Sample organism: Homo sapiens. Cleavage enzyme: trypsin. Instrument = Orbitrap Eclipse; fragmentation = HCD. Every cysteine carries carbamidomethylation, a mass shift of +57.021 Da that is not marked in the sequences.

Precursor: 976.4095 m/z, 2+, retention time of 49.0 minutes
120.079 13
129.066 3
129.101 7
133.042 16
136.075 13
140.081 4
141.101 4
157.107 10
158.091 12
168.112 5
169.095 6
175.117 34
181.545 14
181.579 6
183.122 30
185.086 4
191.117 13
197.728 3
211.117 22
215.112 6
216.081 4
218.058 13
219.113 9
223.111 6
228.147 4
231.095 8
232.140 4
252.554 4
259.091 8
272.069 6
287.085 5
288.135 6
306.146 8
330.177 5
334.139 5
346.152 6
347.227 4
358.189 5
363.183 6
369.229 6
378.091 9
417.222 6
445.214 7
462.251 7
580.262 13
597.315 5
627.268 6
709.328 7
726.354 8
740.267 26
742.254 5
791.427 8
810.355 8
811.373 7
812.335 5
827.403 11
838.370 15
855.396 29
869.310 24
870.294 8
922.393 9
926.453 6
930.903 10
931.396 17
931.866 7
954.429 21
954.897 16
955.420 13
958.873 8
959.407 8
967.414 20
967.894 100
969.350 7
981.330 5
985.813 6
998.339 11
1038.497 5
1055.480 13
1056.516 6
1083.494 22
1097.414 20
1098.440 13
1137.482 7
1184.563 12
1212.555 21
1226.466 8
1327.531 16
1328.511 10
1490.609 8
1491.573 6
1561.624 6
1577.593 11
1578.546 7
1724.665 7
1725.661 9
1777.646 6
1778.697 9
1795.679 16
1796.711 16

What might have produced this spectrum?
RAFSYTEVEECGCMGR
Confidence: 0.99

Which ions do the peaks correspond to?
175.117 → y1 +R
232.140 → y2 +G
363.183 → y3 +M
740.267 → y6 +CGC
869.310 → y7 +E
998.339 → y8 +E
1097.414 → y9 +V
1226.466 → y10 +E
1327.531 → y11 +T
1577.593 → y13 +SY
1724.665 → y14 +F
1795.679 → y15 +A
228.147 → b2 +RA
462.251 → b4 +FS
726.354 → b6 +YT
855.396 → b7 +E
1083.494 → b9 +VE
1212.555 → b10 +E
157.107 → y1-H2O
158.091 → y1-NH3
215.112 → y2-NH3
346.152 → y3-NH3
981.330 → y8-NH3
1778.697 → y15-NH3
211.117 → b2-NH3
358.189 → b3-NH3
445.214 → b4-NH3
709.328 → b6-NH3
838.370 → b7-NH3
827.403 → a7
1184.563 → a10
967.414 → precursor-H2O++
967.894 → precursor-NH3++
191.117 → internal-AF-CO
218.058 → internal-CG
219.113 → internal-AF
231.095 → internal-TE
259.091 → internal-EE
288.135 → internal-AFS-H2O
306.146 → internal-AFS
378.091 → internal-CGC
120.079 → immonium F
133.042 → immonium C(cam)
136.075 → immonium Y
1725.661 → y14 M+1